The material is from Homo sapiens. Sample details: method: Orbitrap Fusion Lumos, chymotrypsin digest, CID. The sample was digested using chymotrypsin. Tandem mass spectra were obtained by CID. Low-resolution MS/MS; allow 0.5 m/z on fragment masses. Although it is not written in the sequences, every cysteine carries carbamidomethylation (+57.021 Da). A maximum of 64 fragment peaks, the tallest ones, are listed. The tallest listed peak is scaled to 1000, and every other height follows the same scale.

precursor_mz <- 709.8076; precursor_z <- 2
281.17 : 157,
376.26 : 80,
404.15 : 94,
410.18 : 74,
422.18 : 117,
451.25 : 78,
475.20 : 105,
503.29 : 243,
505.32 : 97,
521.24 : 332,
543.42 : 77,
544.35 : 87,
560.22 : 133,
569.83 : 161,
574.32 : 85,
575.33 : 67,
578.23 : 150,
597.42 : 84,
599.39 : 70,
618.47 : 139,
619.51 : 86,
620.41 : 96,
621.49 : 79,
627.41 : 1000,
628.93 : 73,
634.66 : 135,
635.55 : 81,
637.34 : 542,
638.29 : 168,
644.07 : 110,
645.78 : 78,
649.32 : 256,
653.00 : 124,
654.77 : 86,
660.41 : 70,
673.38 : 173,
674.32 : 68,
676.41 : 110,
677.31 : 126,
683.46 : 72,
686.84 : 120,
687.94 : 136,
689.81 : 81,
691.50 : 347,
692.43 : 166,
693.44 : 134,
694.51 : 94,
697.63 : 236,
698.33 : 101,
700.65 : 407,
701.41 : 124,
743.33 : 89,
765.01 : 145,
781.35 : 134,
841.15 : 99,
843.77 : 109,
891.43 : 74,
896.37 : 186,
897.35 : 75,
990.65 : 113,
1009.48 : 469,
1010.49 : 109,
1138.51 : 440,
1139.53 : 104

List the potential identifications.
LESHQDADIEDF
Estimated confidence: almost certain, 99%
Other contenders: none

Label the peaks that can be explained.
y2: 281.17
y3: 410.18
b9^2 or y4-18: 505.32
b5-17: 578.23
b11^2: 627.41
y5: 638.29
prec-18^2: 700.65
b7: 781.35
b8: 896.37
b8 13C: 897.35
b9: 1009.48
b9 13C: 1010.49
b10: 1138.51
b10 13C: 1139.53

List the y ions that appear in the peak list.
y2, y3 and y5.

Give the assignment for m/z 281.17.
m/z 281.17 is assigned as y2, that is, the last 2 residues (DF), charge 1+.

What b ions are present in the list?
b7, b8, b9, b10 and b11.

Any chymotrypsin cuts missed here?
1, namely after L1.